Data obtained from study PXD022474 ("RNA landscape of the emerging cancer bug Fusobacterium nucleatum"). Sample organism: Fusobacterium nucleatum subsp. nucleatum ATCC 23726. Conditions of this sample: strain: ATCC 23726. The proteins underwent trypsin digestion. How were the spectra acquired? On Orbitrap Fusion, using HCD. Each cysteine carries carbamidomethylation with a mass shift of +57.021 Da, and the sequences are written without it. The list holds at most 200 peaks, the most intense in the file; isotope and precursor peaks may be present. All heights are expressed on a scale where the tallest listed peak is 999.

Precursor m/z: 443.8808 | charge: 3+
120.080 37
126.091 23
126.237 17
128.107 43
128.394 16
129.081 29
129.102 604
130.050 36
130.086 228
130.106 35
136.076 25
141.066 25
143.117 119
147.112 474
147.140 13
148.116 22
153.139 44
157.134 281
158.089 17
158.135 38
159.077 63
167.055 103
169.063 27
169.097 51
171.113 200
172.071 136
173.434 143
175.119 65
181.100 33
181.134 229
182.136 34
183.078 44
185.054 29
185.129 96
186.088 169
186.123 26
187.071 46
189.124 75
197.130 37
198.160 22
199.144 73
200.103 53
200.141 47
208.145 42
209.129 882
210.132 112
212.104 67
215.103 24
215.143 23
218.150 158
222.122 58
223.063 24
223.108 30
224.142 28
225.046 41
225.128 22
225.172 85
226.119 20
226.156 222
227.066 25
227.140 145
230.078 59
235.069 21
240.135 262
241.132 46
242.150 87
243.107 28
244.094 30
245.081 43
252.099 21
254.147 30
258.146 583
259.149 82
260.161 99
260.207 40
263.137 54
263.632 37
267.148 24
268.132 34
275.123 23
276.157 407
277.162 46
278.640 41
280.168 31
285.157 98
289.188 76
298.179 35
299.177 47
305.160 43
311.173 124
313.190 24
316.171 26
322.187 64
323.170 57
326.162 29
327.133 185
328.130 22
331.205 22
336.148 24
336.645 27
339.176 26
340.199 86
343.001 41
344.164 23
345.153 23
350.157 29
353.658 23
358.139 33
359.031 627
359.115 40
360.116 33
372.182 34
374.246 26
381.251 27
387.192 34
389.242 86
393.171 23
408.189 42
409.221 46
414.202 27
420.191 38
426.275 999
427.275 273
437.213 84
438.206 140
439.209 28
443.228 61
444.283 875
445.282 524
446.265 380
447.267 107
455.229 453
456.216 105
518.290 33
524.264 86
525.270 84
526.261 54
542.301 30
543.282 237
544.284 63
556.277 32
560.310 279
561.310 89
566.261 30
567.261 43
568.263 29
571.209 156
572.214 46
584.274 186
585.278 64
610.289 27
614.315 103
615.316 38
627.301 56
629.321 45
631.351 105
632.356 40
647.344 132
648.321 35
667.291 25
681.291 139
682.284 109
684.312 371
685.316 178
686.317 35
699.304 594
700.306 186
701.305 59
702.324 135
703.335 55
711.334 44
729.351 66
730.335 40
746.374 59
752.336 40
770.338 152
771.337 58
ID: KPNDEDANGIEK
Confidence: secure, 99%
Modifications: none; Monoisotopic mass: 1328.6208 Da; Precursor error: -0.2 ppm; Intensity explained: 50%; Bonds covered: 10 of 11; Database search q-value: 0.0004; Taxon: Fusobacterium nucleatum; Order not fixed by the main ion series: K1-P2
Interpreted peaks:
129.10	y1-H2O
130.09	y1-NH3
130.11	y1-H2O iso1
143.12	int(GI-CO)
147.11	y1
148.12	y1 iso1
159.08	int(DA-CO)
171.11	int(GI)
172.07	int(NG)
186.09	int(AN)
186.12	y3-H2O²⁺
187.07	int(DA)
198.16	a2
208.15	b2-H2O
209.13	b2-NH3
210.13	b2-NH3 iso1
212.10	int(PN)
226.16	b2
227.07	int(DE-H2O)
230.08	int(ND)
245.08	int(DE)
258.15	y2-H2O
259.15	y2-H2O iso1
276.16	y2
277.16	y2 iso1
285.16	int(NGI)
316.17	y6²⁺
322.19	b3-H2O
323.17	b3-NH3
327.13	int(PND)
340.20	b3
350.16	b6²⁺
358.14	int(DANG)
389.24	y3
414.20	int(NGIE)
437.21	b4-H2O
438.21	y8²⁺
446.27	y4
447.27	y4 iso1
455.23	b4
542.30	y5-H2O
543.28	y5-NH3
544.28	y5-NH3 iso1
556.28	a5
560.31	y5
561.31	y5 iso1
566.26	b5-H2O
584.27	b5
585.28	b5 iso1
614.32	y6-NH3
615.32	y6-NH3 iso1
631.35	y6
632.36	y6 iso1
681.29	b6-H2O
682.28	b6-NH3
699.30	b6
700.31	b6 iso1
701.31	b6 iso2
729.35	y7-NH3
746.37	y7
752.34	b7-H2O
770.34	b7
771.34	b7 iso1